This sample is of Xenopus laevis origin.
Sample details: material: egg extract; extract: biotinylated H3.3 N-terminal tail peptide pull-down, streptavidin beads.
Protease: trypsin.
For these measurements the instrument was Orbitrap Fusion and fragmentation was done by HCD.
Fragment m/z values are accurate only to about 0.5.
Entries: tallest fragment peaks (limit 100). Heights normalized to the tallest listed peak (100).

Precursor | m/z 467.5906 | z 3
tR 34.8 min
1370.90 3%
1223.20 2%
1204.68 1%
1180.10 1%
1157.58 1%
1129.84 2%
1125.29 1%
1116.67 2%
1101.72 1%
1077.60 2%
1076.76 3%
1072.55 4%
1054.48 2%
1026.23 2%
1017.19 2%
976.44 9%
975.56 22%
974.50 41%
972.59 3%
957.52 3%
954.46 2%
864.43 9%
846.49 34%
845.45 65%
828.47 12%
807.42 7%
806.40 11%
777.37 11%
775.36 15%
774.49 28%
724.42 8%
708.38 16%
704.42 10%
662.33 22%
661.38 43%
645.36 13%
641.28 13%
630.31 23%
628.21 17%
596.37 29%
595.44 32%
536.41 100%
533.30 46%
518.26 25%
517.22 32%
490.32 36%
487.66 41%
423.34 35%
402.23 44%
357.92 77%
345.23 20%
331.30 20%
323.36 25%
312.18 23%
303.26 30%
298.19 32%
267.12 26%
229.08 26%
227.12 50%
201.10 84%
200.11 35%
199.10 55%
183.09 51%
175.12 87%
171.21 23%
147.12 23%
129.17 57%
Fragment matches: 536.41 is y9++, 175.12 is y1, 201.10 is a2, 357.92 is y9+++, 845.45 is y7, 533.30 is y4, 402.23 is y3, 661.38 is y5, 974.50 is y8, 487.66 is y8++, 423.34 is y7++, 846.49 is y7 13C, 303.26 is y2, 774.49 is y6, 229.08 is b2, 267.12 is y4++, 312.18 is b3-H2O, 662.33 is y5 13C, 975.56 is y8 13C, 331.30 is y5++, 775.36 is y6 13C, 828.47 is y7-NH3, 957.52 is y8-NH3, 1054.48 is y9-NH3
Shortlist:
1. EVTPEALQMVKR (high)
Precursor mass error: +0.5 ppm
Share of listed intensity explained: 57%
Bond coverage: 10 of 11
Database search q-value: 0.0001
Stretches of unproven order: E1-V2